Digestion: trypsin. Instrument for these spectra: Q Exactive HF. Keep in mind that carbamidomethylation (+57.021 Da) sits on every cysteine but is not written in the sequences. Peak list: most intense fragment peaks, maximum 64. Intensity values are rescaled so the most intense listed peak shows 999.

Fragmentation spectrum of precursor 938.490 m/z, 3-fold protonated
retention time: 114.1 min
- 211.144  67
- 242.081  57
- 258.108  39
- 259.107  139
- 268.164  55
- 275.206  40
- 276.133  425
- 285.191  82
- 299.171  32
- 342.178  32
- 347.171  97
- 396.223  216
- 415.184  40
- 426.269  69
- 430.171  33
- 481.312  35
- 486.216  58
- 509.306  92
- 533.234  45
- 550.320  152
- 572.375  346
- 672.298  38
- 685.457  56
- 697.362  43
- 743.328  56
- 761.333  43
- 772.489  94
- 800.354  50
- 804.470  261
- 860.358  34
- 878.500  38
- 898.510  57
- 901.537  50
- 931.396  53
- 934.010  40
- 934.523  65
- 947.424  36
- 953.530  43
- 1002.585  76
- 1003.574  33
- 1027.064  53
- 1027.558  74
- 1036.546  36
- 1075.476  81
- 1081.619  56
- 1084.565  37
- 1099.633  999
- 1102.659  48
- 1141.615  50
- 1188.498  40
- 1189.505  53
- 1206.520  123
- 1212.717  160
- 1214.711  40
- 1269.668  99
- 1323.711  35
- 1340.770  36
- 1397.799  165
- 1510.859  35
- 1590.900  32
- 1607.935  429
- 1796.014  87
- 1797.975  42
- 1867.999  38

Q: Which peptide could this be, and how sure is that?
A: FQAGELDWAGMPLGQLPTESLPSLKK (prob. 99%)

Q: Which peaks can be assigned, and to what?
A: 275.206 (y2 +KK); 572.375 (y5 +PSL); 685.457 (y6 +L); 772.489 (y7 +S); 901.537 (y8 +E); 1002.585 (y9 +T); 1099.633 (y10 +P); 550.320 (y10^2+); 1212.717 (y11 +L); 1340.770 (y12 +Q); 1397.799 (y13 +G); 1510.859 (y14 +L); 1607.935 (y15 +P); 804.470 (y15^2+); 1796.014 (y17 +GM); 898.510 (y17^2+); 934.010 (y18^2+ +A); 1027.064 (y19^2+ +W); 1084.565 (y20^2+ +D); 1269.668 (y24^2+); 276.133 (b2 +FQ); 347.171 (b3 +A); 533.234 (b5 +GE); 947.424 (b8 +LDW); 1075.476 (b10 +AG); 1206.520 (b11 +M); 1081.619 (y10-18); 1590.900 (y15-17); 259.107 (b2-17); 743.328 (b7-18); 1188.498 (b11-18); 1189.505 (b11-17); 211.144 (int PL); 258.108 (int AGE); 268.164 (int PLG); 299.171 (int LGQ); 396.223 (int PLGQ); 415.184 (int GELD); 426.269 (int PSLK); 430.171 (int DWAG); 509.306 (int PLGQL); 1027.558 (y19^2+ isotope)

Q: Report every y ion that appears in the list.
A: y2, y5, y6, y7, y8, y9, y10, y11, y12, y13, y14, y15, y17, y18, y19, y20 and y24.

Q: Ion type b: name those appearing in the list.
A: b2, b3, b5, b8, b10 and b11.

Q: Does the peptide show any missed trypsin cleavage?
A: 1 left uncut: after K25.

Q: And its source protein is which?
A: Oligopeptide ABC transporter (Binding lipoprotein) (BATR1942_03350, A0ABM5LUU7), residues 263 to 288.